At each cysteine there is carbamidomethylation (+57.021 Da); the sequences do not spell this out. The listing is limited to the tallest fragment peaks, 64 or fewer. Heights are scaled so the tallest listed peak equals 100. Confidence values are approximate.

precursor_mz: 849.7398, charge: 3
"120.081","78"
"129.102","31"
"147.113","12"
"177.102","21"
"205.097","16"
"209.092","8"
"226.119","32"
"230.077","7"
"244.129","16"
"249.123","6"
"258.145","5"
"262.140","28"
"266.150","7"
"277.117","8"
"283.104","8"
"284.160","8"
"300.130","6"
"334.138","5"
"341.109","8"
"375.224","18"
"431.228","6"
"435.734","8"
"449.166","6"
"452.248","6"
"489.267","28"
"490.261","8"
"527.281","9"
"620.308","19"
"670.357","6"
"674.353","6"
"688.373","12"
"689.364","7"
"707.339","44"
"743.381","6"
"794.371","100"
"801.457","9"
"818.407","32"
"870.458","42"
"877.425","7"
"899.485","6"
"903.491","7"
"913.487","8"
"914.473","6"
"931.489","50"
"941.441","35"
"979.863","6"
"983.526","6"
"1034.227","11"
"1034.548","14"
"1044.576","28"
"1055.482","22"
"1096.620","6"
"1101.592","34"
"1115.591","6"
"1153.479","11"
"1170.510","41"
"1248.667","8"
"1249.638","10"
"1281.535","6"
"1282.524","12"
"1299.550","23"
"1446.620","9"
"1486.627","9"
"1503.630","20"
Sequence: DKPSVFSGLLGFEDNFSSMNLDK (99%)
Calculated monoisotopic mass: 2546.1999 Da
Error: -0.9 ppm
Intensity explained: 81%
Protein: Inositol polyphosphate 5-phosphatase OCRL (OCRL, Q01968)
Residues the ladder does not order: D1-K2, P3-V5, S7-G8
Annotated peaks: 147.113 [y1] | 262.140 [y2] | 375.224 [y3] | 489.267 [y4] | 620.308 [y5] | 707.339 [y6] | 794.371 [y7] | 941.441 [y8] | 1055.482 [y9] | 1170.510 [y10] | 1299.550 [y11] | 1446.620 [y12] | 1503.630 [y13] | 244.129 [b2] | 527.281 [b5] | 674.353 [b6] | 818.407 [b8] | 931.489 [b9] | 1044.576 [b10] | 1101.592 [b11] | 1248.667 [b12] | 877.425 [b16^2] | 129.102 [y1-H2O] | 1153.479 [y10-NH3] | 1281.535 [y11-H2O] | 1282.524 [y11-NH3] | 1486.627 [y13-NH3] | 226.119 [b2-H2O] | 913.487 [b9-H2O] | 903.491 [a9] | 177.102 [internal GF-CO] | 205.097 [internal GF] | 230.077 [internal DN] | 249.123 [internal FE-CO] | 258.145 [internal SGL] | 266.150 [internal PSV-H2O] | 277.117 [internal FE] | 284.160 [internal PSV] | 334.138 [internal GFE] | 431.228 [internal PSVF] | 449.166 [internal GFED] | 120.081 [immonium F]

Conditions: The material is from Homo sapiens. Proteins were proteolysed with trypsin. Fragmentation was carried out by HCD.